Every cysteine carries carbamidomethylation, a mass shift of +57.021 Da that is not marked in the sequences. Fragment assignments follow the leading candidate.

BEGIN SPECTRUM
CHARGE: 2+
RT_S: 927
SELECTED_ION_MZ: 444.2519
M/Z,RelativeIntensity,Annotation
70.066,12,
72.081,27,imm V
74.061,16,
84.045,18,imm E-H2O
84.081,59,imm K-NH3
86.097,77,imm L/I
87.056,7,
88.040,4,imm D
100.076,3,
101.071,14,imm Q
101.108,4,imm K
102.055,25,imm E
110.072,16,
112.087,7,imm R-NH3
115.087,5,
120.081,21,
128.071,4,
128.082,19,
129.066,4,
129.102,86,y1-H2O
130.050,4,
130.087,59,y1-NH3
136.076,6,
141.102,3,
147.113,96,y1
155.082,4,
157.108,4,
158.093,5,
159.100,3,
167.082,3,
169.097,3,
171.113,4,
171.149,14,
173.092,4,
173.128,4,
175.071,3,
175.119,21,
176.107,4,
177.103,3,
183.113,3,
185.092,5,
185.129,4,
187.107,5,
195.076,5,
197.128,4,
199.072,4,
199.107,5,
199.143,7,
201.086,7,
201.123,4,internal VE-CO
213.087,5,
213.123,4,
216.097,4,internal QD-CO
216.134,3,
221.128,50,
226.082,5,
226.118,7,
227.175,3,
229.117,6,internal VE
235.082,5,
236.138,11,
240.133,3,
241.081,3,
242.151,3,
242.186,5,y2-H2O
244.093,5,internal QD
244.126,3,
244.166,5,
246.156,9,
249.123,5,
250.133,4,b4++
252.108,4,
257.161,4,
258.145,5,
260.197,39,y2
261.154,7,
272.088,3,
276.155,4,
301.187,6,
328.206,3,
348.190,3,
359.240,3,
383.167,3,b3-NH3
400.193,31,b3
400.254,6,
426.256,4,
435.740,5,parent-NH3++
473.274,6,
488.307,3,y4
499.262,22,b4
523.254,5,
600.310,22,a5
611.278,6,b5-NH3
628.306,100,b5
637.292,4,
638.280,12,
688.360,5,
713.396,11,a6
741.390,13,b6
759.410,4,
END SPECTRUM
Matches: {"RQDVEIK": "60%"}
Observed mass: 886.489 Da

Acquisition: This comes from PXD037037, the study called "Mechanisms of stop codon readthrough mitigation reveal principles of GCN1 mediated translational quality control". Species listed for the study: Caenorhabditis elegans and Homo sapiens. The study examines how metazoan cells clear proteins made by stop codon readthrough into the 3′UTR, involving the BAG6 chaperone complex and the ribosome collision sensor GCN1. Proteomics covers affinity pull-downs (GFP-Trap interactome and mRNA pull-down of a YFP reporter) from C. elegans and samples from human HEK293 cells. Digest: trypsin. Setup: Q Exactive HF, HCD.